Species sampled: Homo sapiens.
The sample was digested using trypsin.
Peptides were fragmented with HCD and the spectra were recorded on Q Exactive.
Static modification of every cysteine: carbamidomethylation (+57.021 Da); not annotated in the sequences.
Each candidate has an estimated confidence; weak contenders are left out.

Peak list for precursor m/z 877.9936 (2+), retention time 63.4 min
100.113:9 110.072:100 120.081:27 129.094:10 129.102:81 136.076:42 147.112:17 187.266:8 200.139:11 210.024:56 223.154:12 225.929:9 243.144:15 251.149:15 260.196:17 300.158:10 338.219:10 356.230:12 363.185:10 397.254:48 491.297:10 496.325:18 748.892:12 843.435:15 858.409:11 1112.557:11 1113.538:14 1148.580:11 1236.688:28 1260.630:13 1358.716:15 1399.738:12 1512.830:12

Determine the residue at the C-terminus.
Lysine [K].

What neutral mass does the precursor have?
The expression (m/z − 1.00728) × 2 evaluates to 1753.973 Da.

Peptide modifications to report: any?
No, there is none to report.

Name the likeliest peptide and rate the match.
{"KNIYGNIEDLVVHIK": "confident"}

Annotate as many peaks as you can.
110.07 = H immonium; 129.10 = y1-H2O; 397.25 = y3; 136.08 = Y immonium; 1236.69 = y11; 496.33 = y4; 147.11 = y1; 260.20 = y2; 1358.72 = b12; 251.15 = int HI; 243.14 = b2; 1512.83 = y13; 356.23 = b3; 1399.74 = y12; 223.15 = int HI-CO; 338.22 = b3-H2O